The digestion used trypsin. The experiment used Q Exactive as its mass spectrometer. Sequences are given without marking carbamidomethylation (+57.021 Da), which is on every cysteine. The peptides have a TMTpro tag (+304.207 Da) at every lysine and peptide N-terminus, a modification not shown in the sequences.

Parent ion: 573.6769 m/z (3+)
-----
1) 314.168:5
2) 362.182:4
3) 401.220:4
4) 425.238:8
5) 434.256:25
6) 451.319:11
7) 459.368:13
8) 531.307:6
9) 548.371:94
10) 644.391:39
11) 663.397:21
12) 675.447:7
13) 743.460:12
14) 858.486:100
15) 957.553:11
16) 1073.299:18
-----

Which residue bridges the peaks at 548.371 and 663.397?
Gap of 115.026 observed, consistent with residue mass 115.027 for aspartate (D).

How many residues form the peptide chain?
A total of 10 residues.

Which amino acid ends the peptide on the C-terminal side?
K, lysine.

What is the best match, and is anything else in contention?
EPLVDVVDPK 99%

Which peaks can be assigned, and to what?
- y1, 451.319
- y2, 548.371
- y3, 663.397
- b1, 434.256
- b2, 531.307
- b3, 644.391
- b4, 743.460
- b5, 858.486
- b6, 957.553
- int VDV, 314.168
- int PLVD, 425.238

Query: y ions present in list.
y1, y2 and y3.

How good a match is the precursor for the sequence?
Taking 573.6777 as the calculated m/z, the error equals -1.3 ppm.